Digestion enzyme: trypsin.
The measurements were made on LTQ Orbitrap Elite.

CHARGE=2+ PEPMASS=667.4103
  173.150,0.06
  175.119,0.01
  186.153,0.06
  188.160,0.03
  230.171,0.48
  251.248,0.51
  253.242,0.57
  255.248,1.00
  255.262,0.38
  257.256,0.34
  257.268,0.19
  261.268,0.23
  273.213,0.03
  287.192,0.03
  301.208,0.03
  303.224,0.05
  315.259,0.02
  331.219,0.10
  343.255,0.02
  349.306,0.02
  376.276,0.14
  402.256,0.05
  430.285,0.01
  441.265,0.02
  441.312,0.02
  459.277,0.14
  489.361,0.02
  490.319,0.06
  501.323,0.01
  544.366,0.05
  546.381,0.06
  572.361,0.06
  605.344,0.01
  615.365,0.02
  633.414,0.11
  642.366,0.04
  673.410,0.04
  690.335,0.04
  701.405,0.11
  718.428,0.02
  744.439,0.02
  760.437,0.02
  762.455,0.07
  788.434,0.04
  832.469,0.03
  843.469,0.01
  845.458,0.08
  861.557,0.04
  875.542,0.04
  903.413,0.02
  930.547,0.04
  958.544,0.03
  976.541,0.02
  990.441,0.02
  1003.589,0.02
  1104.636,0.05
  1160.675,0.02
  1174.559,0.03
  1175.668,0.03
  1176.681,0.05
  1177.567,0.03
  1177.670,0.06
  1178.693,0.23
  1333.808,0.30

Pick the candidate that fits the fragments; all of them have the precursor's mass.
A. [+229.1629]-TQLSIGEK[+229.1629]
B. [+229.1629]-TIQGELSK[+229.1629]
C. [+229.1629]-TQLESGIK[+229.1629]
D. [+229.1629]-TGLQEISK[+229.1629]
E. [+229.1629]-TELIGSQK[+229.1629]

Choice C, [+229.1629]-TQLESGIK[+229.1629]. Matches among the b and y ions: 8 for A, 6 for B, 13 for C, 5 for D and 4 for E.

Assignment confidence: 99%
Ion assignments: tag ion at 230.171; a1 at 303.224; b1 at 331.219; y1 at 376.276; b2-H2O at 441.265; b2 at 459.277; y2 at 489.361; a3 at 544.366; y3 at 546.381; b3 at 572.361; y4 at 633.414; a4 at 673.410; b4 at 701.405; y5-H2O at 744.439; a5 at 760.437; y5 at 762.455; b5 at 788.434; b6 at 845.458; y6 at 875.542; a7 at 930.547; b7 at 958.544; parent at 1333.808